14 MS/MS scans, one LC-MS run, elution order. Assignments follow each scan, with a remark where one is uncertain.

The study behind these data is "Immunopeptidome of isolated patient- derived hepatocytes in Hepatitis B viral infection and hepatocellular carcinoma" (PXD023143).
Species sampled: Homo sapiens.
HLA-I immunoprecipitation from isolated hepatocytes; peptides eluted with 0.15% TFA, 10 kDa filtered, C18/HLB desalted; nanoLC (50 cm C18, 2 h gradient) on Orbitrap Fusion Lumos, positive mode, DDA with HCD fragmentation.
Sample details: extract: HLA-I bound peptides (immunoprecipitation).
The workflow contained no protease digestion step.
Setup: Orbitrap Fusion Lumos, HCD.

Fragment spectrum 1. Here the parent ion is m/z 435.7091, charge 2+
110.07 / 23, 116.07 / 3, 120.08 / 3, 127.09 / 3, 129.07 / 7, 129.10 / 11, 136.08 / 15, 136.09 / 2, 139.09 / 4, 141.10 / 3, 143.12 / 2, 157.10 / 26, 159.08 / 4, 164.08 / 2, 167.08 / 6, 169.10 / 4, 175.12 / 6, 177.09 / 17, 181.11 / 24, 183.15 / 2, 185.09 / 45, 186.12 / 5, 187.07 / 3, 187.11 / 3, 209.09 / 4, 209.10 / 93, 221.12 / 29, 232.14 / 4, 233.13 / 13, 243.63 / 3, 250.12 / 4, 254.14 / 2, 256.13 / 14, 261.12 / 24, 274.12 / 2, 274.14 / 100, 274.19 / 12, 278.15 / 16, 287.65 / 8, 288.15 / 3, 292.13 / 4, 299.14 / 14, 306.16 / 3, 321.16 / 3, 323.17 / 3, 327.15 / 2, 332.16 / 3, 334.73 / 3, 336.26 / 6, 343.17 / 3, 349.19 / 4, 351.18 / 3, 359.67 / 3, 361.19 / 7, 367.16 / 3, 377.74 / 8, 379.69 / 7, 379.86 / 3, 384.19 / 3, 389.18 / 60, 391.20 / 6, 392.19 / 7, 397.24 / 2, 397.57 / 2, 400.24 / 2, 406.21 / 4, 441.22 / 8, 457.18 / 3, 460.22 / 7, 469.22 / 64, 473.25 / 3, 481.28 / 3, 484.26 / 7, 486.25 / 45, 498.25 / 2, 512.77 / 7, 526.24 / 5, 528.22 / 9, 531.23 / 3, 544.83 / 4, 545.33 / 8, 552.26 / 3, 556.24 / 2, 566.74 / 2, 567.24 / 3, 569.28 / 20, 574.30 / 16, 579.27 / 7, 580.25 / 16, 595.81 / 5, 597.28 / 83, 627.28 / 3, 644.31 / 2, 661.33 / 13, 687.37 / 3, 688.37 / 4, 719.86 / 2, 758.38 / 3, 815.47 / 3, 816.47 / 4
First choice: HAPYQPSA
Certainty: very likely, 85%
Runners-up: -
Molecular formula: C39H55N11O12; Calculated mass: 869.4032 Da; Backbone bonds with an ion: 5 of 7; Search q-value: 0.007; Organism: Homo sapiens; Measured neutral mass: 869.404 Da
Matched peaks: 274.14: y3, 209.10: b2, 597.28: b5, 469.22: b4, 389.18: int(PYQ), 185.09: int(PS), 157.10: int(PS-CO), 181.11: a2, 261.12: int(PY), 110.07: H immonium, 569.28: a5, 177.09: y2, 580.25: b5-NH3, 136.08: Y immonium, 256.13: y3-H2O, 299.14: b5++, 233.13: int(PY-CO), 441.22: a4, 460.22: int(APYQ), 579.27: b5-H2O, 167.08: int(PS-H2O), 169.10: int(AP), 159.08: y2-H2O, 292.13: int(YQ), 384.19: y4-H2O, 332.16: int(APY), 141.10: int(AP-CO), 306.16: b3, 288.15: b3-H2O, 644.31: y6-H2O

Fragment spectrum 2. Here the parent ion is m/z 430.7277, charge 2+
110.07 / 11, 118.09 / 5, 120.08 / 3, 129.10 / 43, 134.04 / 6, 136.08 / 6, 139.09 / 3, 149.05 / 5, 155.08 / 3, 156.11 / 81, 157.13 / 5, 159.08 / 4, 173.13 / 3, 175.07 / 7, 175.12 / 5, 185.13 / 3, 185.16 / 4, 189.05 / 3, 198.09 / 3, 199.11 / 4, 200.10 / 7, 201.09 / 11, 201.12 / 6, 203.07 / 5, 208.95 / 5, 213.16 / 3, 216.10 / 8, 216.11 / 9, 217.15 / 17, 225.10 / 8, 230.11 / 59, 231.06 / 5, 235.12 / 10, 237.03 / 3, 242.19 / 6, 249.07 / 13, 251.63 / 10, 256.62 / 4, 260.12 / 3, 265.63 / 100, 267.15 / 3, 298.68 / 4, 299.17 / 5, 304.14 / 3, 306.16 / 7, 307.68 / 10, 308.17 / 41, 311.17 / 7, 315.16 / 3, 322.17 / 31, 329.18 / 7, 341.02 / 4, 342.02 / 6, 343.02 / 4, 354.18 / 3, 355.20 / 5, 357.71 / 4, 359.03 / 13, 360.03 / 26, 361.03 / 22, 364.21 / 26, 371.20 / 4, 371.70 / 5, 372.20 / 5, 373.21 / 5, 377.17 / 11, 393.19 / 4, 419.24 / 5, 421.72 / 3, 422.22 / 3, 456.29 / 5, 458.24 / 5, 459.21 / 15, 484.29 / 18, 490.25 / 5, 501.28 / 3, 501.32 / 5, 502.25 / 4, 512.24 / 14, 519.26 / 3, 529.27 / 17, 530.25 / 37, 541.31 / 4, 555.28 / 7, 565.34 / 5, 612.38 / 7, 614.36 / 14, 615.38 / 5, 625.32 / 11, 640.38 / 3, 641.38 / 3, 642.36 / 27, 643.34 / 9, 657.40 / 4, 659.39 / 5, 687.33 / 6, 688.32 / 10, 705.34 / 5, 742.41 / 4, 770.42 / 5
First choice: unidentified
Measured neutral mass: 859.441 Da

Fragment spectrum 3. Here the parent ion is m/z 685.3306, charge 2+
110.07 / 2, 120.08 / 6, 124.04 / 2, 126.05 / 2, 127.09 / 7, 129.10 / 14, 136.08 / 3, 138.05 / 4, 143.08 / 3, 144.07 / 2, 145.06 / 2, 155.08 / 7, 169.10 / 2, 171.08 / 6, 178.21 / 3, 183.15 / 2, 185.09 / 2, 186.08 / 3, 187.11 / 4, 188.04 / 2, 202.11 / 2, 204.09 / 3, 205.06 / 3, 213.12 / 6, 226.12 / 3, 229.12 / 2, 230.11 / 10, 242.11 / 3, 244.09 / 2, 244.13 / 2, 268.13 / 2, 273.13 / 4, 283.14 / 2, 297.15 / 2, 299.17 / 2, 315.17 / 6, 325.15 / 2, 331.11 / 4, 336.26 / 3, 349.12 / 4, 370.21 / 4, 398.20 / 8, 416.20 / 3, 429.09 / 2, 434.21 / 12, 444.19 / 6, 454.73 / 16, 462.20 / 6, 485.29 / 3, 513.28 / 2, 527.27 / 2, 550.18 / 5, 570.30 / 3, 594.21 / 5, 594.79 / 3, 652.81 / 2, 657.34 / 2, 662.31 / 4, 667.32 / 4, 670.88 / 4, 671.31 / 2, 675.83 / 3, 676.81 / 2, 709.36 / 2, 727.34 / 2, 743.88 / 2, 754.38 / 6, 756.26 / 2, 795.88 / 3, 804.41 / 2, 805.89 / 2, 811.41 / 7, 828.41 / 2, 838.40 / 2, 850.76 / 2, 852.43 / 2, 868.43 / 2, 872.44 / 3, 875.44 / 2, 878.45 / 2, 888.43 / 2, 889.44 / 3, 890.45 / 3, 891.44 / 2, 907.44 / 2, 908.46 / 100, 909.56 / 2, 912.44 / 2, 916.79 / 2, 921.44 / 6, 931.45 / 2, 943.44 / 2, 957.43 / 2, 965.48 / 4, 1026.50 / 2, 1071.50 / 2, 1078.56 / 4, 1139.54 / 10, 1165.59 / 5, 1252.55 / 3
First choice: unidentified
Measured neutral mass: 1368.647 Da

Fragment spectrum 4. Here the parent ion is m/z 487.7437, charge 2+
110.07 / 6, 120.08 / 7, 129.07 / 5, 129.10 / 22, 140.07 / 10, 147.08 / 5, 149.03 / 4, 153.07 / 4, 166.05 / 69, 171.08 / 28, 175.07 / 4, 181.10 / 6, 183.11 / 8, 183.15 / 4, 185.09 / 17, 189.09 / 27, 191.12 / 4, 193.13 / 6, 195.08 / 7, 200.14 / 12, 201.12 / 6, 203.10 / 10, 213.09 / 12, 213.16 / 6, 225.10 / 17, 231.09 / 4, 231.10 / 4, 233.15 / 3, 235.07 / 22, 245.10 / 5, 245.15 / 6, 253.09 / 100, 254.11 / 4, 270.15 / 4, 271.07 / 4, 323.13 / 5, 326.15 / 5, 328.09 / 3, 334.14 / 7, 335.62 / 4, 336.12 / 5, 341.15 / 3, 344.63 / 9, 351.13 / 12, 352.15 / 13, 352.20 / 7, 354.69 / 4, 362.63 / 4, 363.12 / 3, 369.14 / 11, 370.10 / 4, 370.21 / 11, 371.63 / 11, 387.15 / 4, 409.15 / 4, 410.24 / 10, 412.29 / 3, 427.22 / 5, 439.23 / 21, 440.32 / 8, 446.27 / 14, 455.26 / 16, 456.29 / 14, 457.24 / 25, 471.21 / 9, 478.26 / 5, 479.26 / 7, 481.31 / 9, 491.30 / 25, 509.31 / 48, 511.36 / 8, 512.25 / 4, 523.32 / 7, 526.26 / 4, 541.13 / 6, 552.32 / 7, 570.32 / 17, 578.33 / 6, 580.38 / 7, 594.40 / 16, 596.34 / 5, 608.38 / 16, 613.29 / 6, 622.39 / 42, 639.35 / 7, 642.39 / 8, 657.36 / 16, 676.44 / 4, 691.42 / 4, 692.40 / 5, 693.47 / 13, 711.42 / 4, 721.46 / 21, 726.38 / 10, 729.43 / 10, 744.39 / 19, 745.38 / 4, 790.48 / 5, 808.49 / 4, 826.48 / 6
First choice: ETSSLSHTL
Certainty: near certain, 99%
Runners-up: -
Molecular formula: C40H67N11O17; Calculated mass: 973.4716 Da; Backbone bonds with an ion: 6 of 8; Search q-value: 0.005; Organism: Homo sapiens; Measured neutral mass: 973.473 Da
Matched peaks: 457.24: y4, 439.23: y4-H2O, 744.39: y7, 570.32: y5, 657.36: y6, 213.09: b2-H2O, 370.21: y3, 726.38: y7-H2O, 203.10: a2, 552.32: y5-H2O, 352.20: y3-H2O, 639.35: y6-H2O, 110.07: H immonium, 231.10: b2, 387.15: b4-H2O, 233.15: y2

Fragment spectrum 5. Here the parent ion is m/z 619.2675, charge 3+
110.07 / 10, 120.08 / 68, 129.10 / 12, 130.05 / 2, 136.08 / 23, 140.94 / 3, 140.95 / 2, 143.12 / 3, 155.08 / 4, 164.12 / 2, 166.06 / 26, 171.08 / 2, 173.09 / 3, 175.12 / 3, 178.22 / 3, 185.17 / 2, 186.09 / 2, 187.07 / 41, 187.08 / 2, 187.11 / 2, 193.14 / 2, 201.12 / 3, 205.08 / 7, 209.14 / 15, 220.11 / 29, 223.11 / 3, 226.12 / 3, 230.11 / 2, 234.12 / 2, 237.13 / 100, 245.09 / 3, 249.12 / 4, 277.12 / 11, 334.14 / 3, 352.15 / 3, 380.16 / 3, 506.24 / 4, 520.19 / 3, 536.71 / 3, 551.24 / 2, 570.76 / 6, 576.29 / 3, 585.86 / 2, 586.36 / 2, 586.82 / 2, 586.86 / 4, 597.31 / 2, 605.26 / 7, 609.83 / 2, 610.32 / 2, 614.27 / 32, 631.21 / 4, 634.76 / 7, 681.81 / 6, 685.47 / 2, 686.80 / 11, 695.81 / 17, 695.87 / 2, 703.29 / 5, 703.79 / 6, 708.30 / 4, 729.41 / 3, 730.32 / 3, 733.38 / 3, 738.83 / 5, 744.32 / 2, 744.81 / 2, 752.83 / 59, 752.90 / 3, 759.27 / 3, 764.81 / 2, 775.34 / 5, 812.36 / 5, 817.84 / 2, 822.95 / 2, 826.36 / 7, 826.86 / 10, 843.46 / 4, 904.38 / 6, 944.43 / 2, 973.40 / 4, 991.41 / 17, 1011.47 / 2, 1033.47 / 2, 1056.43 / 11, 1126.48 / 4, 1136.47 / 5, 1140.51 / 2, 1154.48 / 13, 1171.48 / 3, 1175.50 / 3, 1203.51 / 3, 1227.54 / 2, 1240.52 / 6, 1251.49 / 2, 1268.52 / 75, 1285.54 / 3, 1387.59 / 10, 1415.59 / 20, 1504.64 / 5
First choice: unidentified
Measured neutral mass: 1854.781 Da

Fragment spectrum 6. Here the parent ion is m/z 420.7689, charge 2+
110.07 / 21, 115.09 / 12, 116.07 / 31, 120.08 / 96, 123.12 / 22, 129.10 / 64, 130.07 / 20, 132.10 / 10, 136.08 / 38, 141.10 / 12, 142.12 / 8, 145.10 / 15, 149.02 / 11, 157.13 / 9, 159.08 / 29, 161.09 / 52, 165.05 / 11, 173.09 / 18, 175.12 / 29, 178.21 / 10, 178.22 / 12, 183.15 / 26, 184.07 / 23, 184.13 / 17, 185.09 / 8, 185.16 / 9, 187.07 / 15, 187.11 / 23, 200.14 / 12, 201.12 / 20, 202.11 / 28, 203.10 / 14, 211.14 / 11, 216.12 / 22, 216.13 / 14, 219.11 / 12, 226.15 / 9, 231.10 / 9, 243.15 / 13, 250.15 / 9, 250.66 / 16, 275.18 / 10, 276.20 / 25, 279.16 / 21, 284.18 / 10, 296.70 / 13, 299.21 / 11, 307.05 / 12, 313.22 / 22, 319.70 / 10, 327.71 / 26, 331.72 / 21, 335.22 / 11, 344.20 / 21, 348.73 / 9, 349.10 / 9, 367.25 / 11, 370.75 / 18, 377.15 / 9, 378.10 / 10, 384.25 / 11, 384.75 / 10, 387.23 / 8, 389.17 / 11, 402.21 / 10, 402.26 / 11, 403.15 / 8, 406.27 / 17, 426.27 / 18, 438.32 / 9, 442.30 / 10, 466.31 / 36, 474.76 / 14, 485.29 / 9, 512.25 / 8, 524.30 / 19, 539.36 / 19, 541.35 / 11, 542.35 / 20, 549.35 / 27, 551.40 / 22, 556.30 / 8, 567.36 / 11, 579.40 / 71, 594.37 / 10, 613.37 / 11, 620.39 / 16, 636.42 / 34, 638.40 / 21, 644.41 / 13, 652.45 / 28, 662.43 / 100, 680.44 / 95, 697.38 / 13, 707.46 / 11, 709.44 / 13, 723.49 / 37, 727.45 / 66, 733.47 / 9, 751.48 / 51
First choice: LPRVLTAA
Certainty: very likely, 95%
Runners-up: -
Molecular formula: C38H69N11O10; Calculated mass: 839.5229 Da; Backbone bonds with an ion: 7 of 7; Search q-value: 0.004; Organism: Homo sapiens; Measured neutral mass: 839.523 Da
Matched peaks: 662.43: b6-H2O, 680.44: b6, 579.40: b5, 727.45: y7, 161.09: y2, 751.48: b7, 723.49: a7, 466.31: b4, 652.45: a6, 183.15: a2, 551.40: a5, 331.72: b6-H2O++, 638.40: int(PRVLTA), 709.44: y7-H2O, 211.14: b2, 367.25: b3, 567.36: int(PRVLT), 613.37: y6-NH3, 733.47: b7-H2O, 438.32: a4

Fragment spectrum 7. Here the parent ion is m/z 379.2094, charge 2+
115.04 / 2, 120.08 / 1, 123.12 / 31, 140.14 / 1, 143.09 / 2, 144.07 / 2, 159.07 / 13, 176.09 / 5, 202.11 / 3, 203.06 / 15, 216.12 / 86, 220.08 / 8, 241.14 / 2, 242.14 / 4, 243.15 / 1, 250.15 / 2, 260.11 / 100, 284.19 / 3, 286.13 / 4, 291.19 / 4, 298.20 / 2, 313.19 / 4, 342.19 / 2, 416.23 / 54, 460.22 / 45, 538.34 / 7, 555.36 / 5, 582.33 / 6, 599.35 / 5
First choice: not identified
Measured neutral mass: 756.404 Da

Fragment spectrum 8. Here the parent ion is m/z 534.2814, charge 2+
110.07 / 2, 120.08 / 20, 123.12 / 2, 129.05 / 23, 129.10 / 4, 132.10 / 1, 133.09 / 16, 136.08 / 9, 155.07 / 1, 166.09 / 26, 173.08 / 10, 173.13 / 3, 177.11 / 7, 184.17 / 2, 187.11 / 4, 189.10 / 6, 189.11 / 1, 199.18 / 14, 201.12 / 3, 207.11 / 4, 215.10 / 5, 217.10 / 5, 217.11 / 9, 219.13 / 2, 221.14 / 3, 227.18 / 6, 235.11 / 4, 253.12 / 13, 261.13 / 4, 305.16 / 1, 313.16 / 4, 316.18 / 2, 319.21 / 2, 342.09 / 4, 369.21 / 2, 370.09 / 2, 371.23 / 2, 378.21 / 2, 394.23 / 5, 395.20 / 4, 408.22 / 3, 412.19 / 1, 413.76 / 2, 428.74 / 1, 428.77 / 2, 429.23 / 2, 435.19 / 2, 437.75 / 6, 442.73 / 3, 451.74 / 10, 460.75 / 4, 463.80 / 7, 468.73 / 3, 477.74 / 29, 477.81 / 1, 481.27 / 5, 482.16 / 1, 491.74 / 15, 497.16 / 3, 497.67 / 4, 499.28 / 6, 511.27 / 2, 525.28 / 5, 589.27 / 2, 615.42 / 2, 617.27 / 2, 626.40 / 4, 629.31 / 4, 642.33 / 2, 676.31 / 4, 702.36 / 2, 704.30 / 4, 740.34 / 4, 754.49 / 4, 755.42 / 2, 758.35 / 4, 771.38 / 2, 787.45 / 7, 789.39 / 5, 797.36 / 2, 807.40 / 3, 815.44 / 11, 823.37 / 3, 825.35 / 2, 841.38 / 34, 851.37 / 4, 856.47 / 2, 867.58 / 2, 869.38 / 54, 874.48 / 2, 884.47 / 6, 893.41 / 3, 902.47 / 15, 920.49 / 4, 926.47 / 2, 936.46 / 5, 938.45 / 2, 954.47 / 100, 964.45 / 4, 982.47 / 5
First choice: unknown
Measured neutral mass: 1066.548 Da

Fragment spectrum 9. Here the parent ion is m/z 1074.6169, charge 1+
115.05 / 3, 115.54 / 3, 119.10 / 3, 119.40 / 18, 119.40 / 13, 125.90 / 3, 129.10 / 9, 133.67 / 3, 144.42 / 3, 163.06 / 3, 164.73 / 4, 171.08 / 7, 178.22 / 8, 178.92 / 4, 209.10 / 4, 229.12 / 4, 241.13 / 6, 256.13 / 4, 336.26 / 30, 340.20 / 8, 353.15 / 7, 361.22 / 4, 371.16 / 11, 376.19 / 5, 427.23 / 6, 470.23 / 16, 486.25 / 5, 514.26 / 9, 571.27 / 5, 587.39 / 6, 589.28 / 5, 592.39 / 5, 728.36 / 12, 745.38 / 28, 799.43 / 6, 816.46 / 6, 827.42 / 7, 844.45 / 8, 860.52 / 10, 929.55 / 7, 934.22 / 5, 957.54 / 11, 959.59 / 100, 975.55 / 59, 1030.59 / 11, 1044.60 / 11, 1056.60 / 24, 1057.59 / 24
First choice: DVSSVTRVLV
Certainty: near certain, 98%
Runners-up: -
Molecular formula: C46H83N13O16; Calculated mass: 1073.6081 Da; Backbone bonds with an ion: 7 of 9; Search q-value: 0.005; Organism: Homo sapiens; Measured neutral mass: 1073.610 Da
Matched peaks: 959.59: y9, 745.38: b7, 1057.59: prec-NH3, 1056.60: prec-H2O, 470.23: b5-H2O, 728.36: b7-NH3, 957.54: b9, 860.52: y8, 844.45: b8, 827.42: b8-NH3, 816.46: a8, 587.39: y5, 589.28: b6, 571.27: b6-H2O

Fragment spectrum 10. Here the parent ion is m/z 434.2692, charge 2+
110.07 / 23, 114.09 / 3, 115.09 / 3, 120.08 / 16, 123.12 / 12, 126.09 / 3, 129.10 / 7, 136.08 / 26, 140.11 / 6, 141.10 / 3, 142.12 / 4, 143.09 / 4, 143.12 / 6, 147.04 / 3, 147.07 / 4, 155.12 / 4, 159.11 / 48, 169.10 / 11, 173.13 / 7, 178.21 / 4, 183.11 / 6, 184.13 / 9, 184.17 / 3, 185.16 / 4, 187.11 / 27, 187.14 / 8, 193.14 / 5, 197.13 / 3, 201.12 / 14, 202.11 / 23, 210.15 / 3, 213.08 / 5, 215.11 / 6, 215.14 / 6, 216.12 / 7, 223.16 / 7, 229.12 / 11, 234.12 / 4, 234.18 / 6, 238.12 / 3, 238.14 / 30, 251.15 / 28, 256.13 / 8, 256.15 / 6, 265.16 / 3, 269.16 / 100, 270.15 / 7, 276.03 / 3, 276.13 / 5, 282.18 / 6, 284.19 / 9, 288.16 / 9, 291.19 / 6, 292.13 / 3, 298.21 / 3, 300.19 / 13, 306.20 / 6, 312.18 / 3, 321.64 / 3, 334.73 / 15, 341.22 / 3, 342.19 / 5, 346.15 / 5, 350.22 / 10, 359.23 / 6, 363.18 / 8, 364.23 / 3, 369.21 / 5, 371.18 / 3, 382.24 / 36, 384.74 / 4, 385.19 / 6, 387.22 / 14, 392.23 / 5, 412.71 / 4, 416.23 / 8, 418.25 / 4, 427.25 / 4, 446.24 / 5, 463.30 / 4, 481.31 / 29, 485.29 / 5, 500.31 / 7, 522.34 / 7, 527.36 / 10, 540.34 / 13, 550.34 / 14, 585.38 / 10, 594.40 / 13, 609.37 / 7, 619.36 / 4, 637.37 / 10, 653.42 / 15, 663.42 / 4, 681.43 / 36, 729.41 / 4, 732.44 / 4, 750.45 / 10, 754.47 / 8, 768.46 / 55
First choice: VSSLVLHI
Certainty: near certain, 98%
Runners-up: -
Molecular formula: C40H70N10O11; Calculated mass: 866.5226 Da; Backbone bonds with an ion: 6 of 7; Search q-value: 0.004; Organism: Homo sapiens; Measured neutral mass: 866.524 Da
Matched peaks: 269.16: y2, 768.46: y7, 159.11: a2, 382.24: y3, 681.43: y6, 481.31: y4, 251.15: y2-H2O, 187.11: b2, 110.07: H immonium, 201.12: int(SL), 387.22: b4, 300.19: int(SLV), 594.40: y5, 169.10: b2-H2O, 350.22: int(VLH), 750.45: y7-H2O, 288.16: int(SSL), 256.13: b3-H2O, 173.13: int(SL-CO), 270.15: int(SSL-H2O), 183.11: int(SL-H2O), 282.18: int(SLV-H2O), 359.23: a4, 369.21: b4-H2O, 463.30: y4-H2O, 384.74: y7++, 663.42: y6-H2O, 364.23: y3-H2O, 114.09: y1-H2O, 341.22: y6++

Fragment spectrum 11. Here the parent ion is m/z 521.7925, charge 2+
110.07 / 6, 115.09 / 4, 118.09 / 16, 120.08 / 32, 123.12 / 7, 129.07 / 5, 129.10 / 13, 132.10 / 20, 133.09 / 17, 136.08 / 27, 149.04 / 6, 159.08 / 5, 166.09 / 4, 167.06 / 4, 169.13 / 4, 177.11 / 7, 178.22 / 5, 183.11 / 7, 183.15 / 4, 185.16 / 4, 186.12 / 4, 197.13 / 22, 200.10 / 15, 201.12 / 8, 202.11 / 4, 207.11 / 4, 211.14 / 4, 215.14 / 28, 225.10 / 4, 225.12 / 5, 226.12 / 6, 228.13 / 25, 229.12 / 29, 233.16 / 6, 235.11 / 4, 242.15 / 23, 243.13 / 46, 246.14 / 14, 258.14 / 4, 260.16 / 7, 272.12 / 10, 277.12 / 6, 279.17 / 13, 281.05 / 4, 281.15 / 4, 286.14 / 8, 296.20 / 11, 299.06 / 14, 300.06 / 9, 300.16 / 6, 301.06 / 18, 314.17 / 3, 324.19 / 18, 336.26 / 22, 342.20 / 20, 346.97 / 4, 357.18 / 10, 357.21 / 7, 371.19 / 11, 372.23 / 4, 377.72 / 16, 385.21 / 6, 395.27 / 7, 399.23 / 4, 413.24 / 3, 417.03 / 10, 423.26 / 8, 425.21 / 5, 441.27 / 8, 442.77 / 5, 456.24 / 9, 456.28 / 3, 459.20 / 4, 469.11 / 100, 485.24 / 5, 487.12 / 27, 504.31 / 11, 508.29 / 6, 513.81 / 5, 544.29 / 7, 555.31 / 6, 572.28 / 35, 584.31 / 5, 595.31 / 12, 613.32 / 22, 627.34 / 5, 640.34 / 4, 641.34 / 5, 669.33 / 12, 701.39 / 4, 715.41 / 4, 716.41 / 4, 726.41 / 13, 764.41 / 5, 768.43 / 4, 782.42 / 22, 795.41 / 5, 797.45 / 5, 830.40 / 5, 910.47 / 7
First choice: EIVVGDIAQV
Certainty: near certain, 99%
Runners-up: -
Molecular formula: C46H79N11O16; Calculated mass: 1041.5706 Da; Backbone bonds with an ion: 7 of 9; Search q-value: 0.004; Measured neutral mass: 1041.570 Da
Matched peaks: 243.13: b2, 229.12: y2-NH3, 215.14: a2, 228.13: y2-H2O, 613.32: b6, 342.20: b3, 324.19: b3-H2O, 118.09: y1, 246.14: y2, 726.41: b7, 595.31: b6-H2O, 371.19: int(VVGD), 357.18: int(GDIA), 272.12: int(VGD), 423.26: b4-H2O, 441.27: b4, 286.14: int(GDI), 300.16: y3-NH3, 385.21: int(VGDI), 225.12: b2-H2O, 584.31: y6-H2O, 797.45: b8, 413.24: y4-NH3

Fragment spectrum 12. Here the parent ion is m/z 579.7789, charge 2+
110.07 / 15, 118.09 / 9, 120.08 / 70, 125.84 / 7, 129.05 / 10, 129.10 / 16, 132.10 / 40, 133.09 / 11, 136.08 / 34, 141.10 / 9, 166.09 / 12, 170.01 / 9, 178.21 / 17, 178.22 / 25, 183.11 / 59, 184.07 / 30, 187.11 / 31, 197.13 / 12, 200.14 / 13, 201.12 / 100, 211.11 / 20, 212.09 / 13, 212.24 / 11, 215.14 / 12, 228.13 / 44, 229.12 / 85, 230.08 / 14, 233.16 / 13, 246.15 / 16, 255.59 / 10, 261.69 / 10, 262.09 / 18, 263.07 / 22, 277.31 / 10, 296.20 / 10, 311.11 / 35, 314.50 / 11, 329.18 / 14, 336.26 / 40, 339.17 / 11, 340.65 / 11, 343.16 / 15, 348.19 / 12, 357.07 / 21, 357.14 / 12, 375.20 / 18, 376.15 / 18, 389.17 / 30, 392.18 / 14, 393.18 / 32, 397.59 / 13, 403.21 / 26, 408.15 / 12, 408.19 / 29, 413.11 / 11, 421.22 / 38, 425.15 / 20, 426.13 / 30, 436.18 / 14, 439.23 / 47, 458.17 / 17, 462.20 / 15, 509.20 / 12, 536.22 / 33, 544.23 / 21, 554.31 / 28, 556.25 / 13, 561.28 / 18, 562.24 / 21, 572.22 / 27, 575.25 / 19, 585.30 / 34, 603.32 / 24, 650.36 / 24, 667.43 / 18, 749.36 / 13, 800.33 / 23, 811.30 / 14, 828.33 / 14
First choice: EVINFYM(ox)NL
Certainty: very likely, 90%
Runners-up: -
Molecular formula: C53H79N11O16S; Calculated mass: 1157.5427 Da; Backbone bonds with an ion: 5 of 8; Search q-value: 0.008; Organism: Homo sapiens; Measured neutral mass: 1157.543 Da
Matched peaks: 201.12: a2, 229.12: b2, 120.08: F immonium, 228.13: y2-H2O, 132.10: y1, 585.30: b5-H2O, 136.08: Y immonium, 393.18: y3, 572.22: int(NFYM(ox)), 603.32: b5, 800.33: y6-NH3, 211.11: b2-H2O, 425.15: int(YM(ox)N), 375.20: int(INF), 376.15: y3-NH3, 458.17: int(FYM(ox)), 246.15: y2, 749.36: b6-NH3, 556.25: y4

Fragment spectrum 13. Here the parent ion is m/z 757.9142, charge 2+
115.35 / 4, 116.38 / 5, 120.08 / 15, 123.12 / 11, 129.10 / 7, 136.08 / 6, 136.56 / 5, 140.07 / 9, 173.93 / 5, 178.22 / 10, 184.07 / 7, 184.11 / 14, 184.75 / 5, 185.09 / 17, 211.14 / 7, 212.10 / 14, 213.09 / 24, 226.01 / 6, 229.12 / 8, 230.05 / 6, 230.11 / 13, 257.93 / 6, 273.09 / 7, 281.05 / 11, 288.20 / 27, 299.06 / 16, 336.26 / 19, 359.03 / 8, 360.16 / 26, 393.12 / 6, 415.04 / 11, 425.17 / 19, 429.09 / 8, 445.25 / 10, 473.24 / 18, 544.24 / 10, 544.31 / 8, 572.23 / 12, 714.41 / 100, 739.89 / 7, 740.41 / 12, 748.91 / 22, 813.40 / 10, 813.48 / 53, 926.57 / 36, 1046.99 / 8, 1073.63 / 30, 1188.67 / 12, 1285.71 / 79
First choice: QTPDFIVPLTDLR
Certainty: near certain, 99%
Runners-up: -
Molecular formula: C69H111N17O21; Calculated mass: 1513.8140 Da; Backbone bonds with an ion: 7 of 12; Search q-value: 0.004; Organism: Homo sapiens; Measured neutral mass: 1513.814 Da
Matched peaks: 714.41: y6, 1285.71: y11, 813.48: y7, 926.57: y8, 1073.63: y9, 288.20: y2, 360.16: int(PDF), 213.09: b2-NH3, 748.91: prec-H2O++, 425.17: b4-NH3, 473.24: int(PDFI), 120.08: F immonium, 212.10: b2-H2O, 230.11: b2, 1188.67: y10, 572.23: b5-NH3, 229.12: int(DL), 211.14: int(PL)

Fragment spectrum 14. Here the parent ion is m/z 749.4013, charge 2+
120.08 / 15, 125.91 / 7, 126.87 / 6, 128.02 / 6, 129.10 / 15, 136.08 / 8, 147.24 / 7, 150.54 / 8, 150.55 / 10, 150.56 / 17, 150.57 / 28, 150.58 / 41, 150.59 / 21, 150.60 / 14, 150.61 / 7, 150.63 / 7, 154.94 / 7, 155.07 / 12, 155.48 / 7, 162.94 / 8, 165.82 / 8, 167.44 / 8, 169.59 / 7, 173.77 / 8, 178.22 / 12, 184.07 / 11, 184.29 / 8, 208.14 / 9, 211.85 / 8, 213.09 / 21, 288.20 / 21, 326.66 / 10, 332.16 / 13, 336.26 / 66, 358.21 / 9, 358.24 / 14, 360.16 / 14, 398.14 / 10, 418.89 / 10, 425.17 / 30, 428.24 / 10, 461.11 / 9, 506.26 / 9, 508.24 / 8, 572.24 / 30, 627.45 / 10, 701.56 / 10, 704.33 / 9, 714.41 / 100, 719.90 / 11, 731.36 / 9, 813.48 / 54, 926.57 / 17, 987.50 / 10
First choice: (pyro)-QTPDFIVPLTDLR
Certainty: near certain, 98%
Runners-up: -
Molecular formula: C69H108N16O21; Calculated mass: 1496.7875 Da; Backbone bonds with an ion: 6 of 12; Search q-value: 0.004; Organism: Homo sapiens; Measured neutral mass: 1496.788 Da
Matched peaks: 714.41: y6, 813.48: y7, 572.24: b5, 425.17: b4, 288.20: y2, 213.09: b2, 926.57: y8, 120.08: F immonium, 360.16: int(PDF)